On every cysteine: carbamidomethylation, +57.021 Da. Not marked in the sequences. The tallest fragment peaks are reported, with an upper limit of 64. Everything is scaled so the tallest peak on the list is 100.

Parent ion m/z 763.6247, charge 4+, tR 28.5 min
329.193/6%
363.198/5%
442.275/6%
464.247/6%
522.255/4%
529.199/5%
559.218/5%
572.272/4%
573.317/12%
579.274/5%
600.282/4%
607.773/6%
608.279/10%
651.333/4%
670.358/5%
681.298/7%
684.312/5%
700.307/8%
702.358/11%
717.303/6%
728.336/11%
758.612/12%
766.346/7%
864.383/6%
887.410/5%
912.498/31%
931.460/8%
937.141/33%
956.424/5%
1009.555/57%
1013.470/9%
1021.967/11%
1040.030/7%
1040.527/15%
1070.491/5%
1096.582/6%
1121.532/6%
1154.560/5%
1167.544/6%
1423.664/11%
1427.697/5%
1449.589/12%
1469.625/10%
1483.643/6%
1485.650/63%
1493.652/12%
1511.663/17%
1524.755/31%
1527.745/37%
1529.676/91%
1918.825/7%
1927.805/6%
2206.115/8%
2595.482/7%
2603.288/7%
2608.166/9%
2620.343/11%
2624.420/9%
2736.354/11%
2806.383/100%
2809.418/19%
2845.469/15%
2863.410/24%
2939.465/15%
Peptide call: no peptide assigned
Measured neutral mass: 3050.470 Da

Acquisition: Source organism: Homo sapiens. Digest: trypsin. Acquisition was done on maXis.